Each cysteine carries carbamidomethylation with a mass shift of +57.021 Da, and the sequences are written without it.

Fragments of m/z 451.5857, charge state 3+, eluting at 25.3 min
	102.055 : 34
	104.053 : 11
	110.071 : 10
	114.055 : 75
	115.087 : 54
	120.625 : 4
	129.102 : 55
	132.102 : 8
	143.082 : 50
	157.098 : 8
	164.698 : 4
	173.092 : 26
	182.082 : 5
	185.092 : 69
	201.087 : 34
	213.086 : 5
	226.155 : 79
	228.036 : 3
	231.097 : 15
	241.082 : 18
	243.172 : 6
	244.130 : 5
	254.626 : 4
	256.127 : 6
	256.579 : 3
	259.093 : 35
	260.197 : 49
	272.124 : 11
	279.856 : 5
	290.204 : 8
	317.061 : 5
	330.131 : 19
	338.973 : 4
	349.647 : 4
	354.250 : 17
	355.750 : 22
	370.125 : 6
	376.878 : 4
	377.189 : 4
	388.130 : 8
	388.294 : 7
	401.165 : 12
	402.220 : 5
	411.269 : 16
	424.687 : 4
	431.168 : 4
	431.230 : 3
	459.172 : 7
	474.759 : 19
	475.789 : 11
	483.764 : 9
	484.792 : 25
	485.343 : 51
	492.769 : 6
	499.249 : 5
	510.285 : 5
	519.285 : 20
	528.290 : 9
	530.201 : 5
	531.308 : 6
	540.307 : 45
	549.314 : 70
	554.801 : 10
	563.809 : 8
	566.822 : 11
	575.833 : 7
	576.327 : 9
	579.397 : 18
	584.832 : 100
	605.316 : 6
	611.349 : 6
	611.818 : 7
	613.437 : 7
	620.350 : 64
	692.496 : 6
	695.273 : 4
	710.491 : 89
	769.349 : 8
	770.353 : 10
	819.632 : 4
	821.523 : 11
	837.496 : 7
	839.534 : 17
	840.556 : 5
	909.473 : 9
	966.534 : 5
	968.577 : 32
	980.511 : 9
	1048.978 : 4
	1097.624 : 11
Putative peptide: (+42.01)-AAAEEEPKPKKL (0.99)
Chemical formula: C60H101N15O20
Bonds covered: 11 of 11
Protein's organism: Homo sapiens
Measured neutral mass: 1351.735 Da
Order not fixed by the main ion series: none
Peak annotations: y1 (132.102); y2 (260.197); y3 (388.294); y4 (485.343); y4^2 (243.172); y5 (613.437); y6 (710.491); y6^2 (355.750); y7 (839.534); y8 (968.577); y8^2 (484.792); y9 (1097.624); y9^2 (549.314); y10^2 (584.832); y11^2 (620.350); b1 (114.055); b2 (185.092); b3 (256.127); y7-H2O (821.523); y7-H2O^2 (411.269); y8-H2O^2 (475.789); y9-H2O^2 (540.307); y10-H2O^2 (575.833); y11-H2O^2 (611.349); a2 (157.098); internal AA-CO (115.087); internal AA (143.082); internal AE-CO (173.092); internal AE (201.087); internal PK (226.155); internal EE-CO (231.097); internal EE-H2O (241.082); internal EE (259.093); internal AAE (272.124); internal AEE (330.131); internal KPK (354.250); internal AAEE (401.165); internal AEEE (459.172); internal PKPKK (579.397); imm. E (102.055)

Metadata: Sample species: Homo sapiens. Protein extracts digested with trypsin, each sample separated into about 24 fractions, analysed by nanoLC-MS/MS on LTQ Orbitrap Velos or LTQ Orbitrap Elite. Fragmentation type: HCD.